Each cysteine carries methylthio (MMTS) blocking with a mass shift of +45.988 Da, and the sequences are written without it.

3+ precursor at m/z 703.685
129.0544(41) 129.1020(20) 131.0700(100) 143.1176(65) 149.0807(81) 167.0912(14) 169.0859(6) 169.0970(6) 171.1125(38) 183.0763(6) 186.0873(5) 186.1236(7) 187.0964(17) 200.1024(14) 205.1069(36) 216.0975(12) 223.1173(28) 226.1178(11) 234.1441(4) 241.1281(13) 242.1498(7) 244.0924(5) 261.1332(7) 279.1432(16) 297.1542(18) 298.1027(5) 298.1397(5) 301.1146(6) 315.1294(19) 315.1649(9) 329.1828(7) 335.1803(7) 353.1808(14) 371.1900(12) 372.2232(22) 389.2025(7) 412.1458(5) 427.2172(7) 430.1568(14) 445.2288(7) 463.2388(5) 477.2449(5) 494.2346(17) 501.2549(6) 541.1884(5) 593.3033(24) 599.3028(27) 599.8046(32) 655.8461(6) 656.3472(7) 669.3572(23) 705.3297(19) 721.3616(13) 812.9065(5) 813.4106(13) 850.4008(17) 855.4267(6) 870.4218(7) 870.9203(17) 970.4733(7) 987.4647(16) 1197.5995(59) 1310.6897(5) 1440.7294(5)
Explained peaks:
593.3033  y5
297.1542  y5++
721.3616  y6 +Q
850.4008  y7 +E
987.4647  y8 +H
494.2346  y8++
1197.5995  y10 +PL
599.3028  y10++
1310.6897  y11 +I
655.8461  y11++
812.9065  y14++ +GQE
870.4218  y15++ +D
171.1125  b2 +AV
242.1498  b3 +A
353.1808  b4-NH3
143.1176  a2
301.1146  QDG internal
315.1294  AQD internal
371.1900  QEI internal
430.1568  DGQE internal
477.2449  PLHE internal
599.8046  y10++ isotope
656.3472  y11++ isotope
Top hit: AVAQDGQEIPLHEQPTYGR - 0.99
Formula: C91H141N27O31 | Calculated monoisotopic mass: 2108.0287 Da | Intensity explained: 41% | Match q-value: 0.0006 | Organism: Marchantia polymorpha

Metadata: Sample organism: Marchantia polymorpha. Digestion was done with trypsin. Instrument: Orbitrap Exploris 480, HCD.